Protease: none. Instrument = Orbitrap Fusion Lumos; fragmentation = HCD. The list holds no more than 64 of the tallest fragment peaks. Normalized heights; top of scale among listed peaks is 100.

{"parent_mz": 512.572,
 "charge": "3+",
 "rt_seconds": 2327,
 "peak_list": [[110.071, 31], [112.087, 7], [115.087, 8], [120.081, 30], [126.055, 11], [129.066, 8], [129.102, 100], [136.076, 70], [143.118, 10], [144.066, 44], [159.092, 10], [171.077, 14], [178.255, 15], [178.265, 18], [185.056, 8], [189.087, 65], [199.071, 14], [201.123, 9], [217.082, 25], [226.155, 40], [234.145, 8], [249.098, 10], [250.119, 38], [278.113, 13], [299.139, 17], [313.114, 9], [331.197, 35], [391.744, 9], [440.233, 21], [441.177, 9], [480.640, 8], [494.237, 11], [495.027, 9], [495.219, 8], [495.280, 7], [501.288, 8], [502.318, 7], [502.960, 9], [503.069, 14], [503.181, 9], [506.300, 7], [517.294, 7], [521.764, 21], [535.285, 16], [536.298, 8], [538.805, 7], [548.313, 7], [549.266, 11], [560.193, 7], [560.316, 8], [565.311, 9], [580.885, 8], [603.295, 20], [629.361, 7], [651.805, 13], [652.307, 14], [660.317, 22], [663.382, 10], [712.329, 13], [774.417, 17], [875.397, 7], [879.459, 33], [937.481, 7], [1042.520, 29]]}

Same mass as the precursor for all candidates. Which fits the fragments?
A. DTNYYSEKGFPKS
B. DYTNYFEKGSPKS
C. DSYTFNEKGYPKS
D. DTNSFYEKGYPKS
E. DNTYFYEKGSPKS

Choice A (DTNYYSEKGFPKS). Match counts for b and y ions: 11 for A, 6 for B, 2 for C, 5 for D and 5 for E.

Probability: 99%
Peaks accounted for: [(234.145, "y2"), (331.197, "y3"), (535.285, "y5"), (663.382, "y6"), (879.459, "y8"), (440.233, "y8(2+)"), (1042.520, "y9"), (521.764, "y9(2+)"), (603.295, "y10(2+)"), (660.317, "y11(2+)"), (217.082, "b2"), (774.417, "y7-H2O"), (651.805, "y11-NH3(2+)"), (199.071, "b2-H2O"), (313.114, "b3-H2O"), (189.087, "a2"), (226.155, "PK internal"), (250.119, "NY-CO internal"), (278.113, "NY internal"), (441.177, "NYY internal"), (120.081, "imm(F)"), (136.076, "imm(Y)"), (652.307, "y11-NH3(2+) isotope")]